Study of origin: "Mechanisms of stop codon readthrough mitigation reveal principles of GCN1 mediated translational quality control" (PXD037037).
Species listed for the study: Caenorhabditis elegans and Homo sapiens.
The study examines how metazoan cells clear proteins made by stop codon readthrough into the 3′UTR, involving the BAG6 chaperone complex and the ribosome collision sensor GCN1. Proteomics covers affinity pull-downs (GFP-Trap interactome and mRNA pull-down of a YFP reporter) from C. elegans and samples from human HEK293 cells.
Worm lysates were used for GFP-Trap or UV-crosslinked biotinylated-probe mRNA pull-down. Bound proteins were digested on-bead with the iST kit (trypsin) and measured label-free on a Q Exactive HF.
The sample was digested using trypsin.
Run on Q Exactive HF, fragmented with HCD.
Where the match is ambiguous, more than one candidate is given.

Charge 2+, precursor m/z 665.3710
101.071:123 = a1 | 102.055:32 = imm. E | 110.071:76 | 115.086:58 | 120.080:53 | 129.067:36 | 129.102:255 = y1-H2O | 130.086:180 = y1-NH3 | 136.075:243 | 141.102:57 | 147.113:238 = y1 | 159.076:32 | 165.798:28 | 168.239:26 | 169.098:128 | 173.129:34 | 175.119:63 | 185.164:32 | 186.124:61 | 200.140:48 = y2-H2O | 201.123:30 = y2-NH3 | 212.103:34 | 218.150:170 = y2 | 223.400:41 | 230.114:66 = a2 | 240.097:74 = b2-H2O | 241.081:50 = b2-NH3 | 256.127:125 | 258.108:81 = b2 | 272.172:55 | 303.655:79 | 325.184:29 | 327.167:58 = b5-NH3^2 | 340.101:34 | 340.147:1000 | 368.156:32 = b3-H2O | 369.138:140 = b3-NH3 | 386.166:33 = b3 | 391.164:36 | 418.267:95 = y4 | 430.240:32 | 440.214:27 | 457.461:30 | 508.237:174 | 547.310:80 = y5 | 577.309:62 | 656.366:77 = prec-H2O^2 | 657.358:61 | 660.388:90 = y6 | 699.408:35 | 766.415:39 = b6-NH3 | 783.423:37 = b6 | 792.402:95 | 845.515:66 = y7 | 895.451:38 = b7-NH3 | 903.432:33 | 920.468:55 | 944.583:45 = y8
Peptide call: QEQVK(cam)IESLAK (prob. 90%)
PTMs: carbamidomethylation on K5; Formula: C57H100N16O20; Calculated mass: 1328.7300 Da; Error: -1.9 ppm; Explained intensity: 42%; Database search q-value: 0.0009; Source protein: MICOS complex subunit MIC60 (IMMT, Q16891); Taxon: Homo sapiens; Measured neutral mass: 1328.727 Da; Order not fixed by the main ion series: Q1-E2, S8-L9